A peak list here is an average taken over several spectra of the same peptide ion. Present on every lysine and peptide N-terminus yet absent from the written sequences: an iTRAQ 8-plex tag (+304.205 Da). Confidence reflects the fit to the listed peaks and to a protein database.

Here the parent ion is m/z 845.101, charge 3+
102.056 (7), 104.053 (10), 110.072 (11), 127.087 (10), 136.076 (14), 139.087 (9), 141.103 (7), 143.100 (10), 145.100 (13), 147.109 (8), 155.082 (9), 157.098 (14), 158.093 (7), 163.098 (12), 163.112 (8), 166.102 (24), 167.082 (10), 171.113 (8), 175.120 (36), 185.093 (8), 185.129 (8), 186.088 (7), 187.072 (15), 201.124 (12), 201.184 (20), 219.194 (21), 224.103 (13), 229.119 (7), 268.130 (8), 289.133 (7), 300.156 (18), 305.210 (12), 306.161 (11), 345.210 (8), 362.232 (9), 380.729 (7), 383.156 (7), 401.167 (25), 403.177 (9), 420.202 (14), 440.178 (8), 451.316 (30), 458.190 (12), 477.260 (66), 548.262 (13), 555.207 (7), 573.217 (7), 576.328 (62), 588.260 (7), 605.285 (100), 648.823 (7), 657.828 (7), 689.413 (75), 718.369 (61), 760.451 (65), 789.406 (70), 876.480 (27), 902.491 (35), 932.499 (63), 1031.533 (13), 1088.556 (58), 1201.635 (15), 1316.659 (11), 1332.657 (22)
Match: GDVLADGPSTDLGELALGQNMR
Probability correct: 0.99
Next best: none in contention
Elemental formula: C99[13C]7H177N30[15N]O38S
Calculated monoisotopic mass: 2532.2797 Da
Matched intensity: 77%
Bond coverage: 18 of 21
Source protein: DNA-directed RNA polymerase subunit beta (rpoB, P0A8V2)
Species: Escherichia coli
Order not shown by the fragments: D6-G7, P8-T10
Fragment ions: 102.056: imm E; 104.053: imm M; 127.087: internal GP-CO; 155.082: internal GP; 157.098: internal PS-CO; 158.093: y1-NH3; 167.082: internal PS-H2O; 171.113: internal LG; 175.120: y1; 185.093: internal PS; 185.129: internal LA; 186.088: internal GQ; 187.072: internal AD; 201.124: internal DL-CO; 229.119: internal DL; 289.133: y2-NH3; 300.156: internal LAD; 305.210: tag ion; 306.161: y2; 362.232: b1; 401.167: internal PSTD; 403.177: y3-NH3; 420.202: y3; 477.260: b2; 548.262: y4; 576.328: b3; 588.260: y5-NH3; 605.285: y5; 689.413: b4; 718.369: y6; 760.451: b5; 789.406: y7; 902.491: y8; 932.499: b7; 1031.533: y9; 1088.556: y10; 1201.635: y11; 1316.659: y12; 1332.657: b11

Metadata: The sample derives from Escherichia coli. Ions fragmented via HCD.